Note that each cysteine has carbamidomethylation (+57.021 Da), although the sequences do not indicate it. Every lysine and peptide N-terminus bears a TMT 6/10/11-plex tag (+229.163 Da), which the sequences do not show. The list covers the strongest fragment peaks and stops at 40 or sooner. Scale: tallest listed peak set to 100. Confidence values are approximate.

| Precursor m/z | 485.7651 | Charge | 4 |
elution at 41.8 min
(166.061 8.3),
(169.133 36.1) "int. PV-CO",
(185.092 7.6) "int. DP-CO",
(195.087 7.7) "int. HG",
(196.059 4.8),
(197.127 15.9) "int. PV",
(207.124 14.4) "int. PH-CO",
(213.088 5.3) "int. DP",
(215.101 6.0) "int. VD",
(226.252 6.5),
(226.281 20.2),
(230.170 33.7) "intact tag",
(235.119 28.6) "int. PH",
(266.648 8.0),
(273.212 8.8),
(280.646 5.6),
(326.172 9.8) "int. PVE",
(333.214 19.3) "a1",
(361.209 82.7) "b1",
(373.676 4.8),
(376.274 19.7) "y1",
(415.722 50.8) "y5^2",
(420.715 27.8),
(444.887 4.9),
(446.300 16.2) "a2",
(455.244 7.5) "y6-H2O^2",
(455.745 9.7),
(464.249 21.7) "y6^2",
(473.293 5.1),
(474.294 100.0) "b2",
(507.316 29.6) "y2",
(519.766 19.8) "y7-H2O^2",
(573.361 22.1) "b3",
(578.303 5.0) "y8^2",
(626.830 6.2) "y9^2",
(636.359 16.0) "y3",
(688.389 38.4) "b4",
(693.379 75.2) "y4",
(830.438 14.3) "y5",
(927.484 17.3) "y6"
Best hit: MIVDPVEPHGEMK [secure]
Chemical formula: C80[13C]8H144N18[15N]2O24S2 | Mass error: +0.0 ppm | Bond coverage: 11 of 12

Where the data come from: Species sampled: Homo sapiens. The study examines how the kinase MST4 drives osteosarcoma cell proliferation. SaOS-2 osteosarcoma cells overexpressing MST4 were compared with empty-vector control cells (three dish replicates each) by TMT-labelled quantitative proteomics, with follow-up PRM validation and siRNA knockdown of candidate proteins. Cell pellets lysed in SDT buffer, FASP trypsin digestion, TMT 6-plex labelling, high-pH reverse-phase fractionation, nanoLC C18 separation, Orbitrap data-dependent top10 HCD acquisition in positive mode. The sample: strain: SaOS-2; material: osteosarcoma cells; tmt mix: MST4 overexpression and empty vector control, three replicates each. The peptides result from digestion with trypsin. How were the spectra acquired? On Orbitrap Fusion, using HCD.